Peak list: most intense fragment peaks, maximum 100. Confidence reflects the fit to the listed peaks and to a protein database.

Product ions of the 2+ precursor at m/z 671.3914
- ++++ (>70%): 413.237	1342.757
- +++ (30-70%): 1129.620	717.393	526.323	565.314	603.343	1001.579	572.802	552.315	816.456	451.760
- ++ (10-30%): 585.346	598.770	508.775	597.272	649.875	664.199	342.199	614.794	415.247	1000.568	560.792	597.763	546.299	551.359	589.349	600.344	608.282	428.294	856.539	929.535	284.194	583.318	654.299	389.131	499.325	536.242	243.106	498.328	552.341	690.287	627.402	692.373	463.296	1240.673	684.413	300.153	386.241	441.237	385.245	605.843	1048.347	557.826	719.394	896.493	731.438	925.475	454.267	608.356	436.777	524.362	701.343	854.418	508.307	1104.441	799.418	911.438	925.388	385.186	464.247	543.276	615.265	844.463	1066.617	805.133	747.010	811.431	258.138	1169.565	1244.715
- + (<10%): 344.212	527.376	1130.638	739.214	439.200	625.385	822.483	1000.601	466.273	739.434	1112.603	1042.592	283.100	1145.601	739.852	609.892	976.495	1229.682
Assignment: LVEAIVNNAGITK, probability 50%; else IVEAIVNNAGITK, probability 50%
Leucine and isoleucine cannot be told apart here.
Measured neutral mass: 1340.768 Da
Peaks accounted for (first sequence):
603.343 y6+
717.393 y7+
816.456 y8+
929.535 y9+
1000.568 y10+
1129.620 y11+
565.314 y11++
342.199 b3+
413.237 b4+
526.323 b5+
625.385 b6+
739.434 b7+
344.212 y3-NH3+
585.346 y6-H2O+
799.418 y8-NH3+
1112.603 y11-NH3+
605.843 y12-H2O++
508.307 b5-H2O+
385.245 a4+
498.328 a5+
243.106 int. NAG
284.194 int. AIV
300.153 int. VEA

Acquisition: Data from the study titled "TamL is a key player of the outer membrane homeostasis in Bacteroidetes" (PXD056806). Biological source: Flavobacterium johnsoniae. Experimental condition: medium: CYE medium. The digestion used trypsin. MS used: timsTOF Pro.